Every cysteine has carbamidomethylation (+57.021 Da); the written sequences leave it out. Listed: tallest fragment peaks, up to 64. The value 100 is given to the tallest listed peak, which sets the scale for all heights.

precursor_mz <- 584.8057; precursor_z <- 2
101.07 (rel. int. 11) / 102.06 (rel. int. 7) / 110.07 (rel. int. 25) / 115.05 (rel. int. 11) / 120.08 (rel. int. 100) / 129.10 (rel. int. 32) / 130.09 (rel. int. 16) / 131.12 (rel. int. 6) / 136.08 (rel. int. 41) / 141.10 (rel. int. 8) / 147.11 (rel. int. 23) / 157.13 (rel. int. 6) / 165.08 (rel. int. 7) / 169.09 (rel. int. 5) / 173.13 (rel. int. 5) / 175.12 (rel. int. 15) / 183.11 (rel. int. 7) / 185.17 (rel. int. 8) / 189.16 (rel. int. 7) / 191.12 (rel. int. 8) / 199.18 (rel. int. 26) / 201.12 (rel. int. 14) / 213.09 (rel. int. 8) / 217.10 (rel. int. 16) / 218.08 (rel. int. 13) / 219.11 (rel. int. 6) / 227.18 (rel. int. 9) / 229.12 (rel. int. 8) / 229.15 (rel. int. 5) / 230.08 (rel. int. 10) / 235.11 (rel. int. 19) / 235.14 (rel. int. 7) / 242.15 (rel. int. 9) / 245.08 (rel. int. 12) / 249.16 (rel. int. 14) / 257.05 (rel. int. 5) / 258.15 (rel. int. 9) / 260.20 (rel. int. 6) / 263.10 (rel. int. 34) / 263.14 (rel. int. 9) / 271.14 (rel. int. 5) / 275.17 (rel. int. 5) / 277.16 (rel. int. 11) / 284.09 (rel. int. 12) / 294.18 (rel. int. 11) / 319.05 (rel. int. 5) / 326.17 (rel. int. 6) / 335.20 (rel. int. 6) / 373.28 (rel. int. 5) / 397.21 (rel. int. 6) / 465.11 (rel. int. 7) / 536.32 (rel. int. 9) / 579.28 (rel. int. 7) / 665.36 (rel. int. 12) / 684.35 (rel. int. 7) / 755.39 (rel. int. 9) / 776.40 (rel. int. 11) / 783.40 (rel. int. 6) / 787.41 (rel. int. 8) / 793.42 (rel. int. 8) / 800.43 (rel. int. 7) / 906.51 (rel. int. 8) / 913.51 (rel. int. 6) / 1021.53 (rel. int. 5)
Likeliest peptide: FDLQEK[+114.0429]FK, very strong
Modifications: a diglycine remnant of ubiquitin on K6
Mass error: +3.8 ppm
Bond coverage: 7 of 7
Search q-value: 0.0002
Protein: Troponin T, cardiac muscle (TNNT2, P45379)
Precursor neutral mass: 1167.597 Da
Residues the ladder does not order: none
Peak annotations: 101.07 [immonium Q]; 102.06 [immonium E]; 120.08 [immonium F]; 129.10 [y1-H2O]; 130.09 [y1-NH3]; 147.11 [y1]; 235.11 [a2]; 263.10 [b2]; 277.16 [y2-NH3]; 294.18 [y2]; 397.21 [y5++]; 536.32 [y3]; 665.36 [y4]; 776.40 [y5-NH3]; 793.42 [y5]; 906.51 [y6]; 1021.53 [y7]

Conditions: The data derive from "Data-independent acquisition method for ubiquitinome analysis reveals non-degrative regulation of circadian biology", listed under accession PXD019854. The material is from Homo sapiens. Recorded for this sample: strain: U2OS; material: cells; treatment: MG132 (proteasome inhibitor); dose: 10 µM; time: 4 h; medium: DMEM with 10% fetal bovine serum; extract: diGly (K-ε-GG) antibody enrichment; fraction: pool P1. Proteolysis was carried out with trypsin. Run on Q Exactive, fragmented with HCD.